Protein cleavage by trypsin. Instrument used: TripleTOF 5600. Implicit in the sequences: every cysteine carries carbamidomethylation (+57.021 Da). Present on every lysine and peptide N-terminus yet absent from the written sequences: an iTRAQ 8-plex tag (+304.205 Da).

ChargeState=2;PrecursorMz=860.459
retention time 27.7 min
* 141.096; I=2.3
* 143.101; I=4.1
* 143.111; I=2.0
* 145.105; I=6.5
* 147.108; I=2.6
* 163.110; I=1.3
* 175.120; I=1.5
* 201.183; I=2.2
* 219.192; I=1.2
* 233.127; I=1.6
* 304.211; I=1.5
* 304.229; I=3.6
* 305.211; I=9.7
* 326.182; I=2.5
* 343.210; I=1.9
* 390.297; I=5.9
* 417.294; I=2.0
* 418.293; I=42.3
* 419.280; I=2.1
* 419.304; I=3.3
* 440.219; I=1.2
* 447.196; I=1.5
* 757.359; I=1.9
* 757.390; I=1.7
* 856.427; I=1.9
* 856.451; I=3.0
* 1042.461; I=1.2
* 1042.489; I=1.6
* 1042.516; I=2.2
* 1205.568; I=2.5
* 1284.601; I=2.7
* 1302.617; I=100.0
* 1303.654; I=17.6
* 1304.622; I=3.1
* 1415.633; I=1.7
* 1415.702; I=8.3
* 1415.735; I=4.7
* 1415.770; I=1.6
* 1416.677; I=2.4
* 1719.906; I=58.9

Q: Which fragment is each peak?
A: y1+ +R (175.120), y3+ +PA (343.210), y7+ (757.359), y8+ +V (856.451), y10+ +GE (1042.516), y11+ +Y (1205.568), y12+ +P (1302.617), b1+ +I (418.293), y3-NH3+ (326.182), y4-NH3+ (440.219), y12-H2O+ (1284.601), a1+ (390.297), precursor+ (1719.906), whole tag (305.211)

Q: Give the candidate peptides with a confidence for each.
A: IPYGEVWGGNPAR [99%]

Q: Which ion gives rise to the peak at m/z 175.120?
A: It is y1+ at m/z 175.120: the last residue (R), charge 1+.

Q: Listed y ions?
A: y1, y3, y7, y8, y10, y11 and y12.

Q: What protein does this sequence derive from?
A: Uncharacterized protein (Ahy_Scaffold1g106726, A0A444WRN4), residues 175 to 187; the same sequence is also encoded elsewhere (other genes: 1).

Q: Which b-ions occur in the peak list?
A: b1.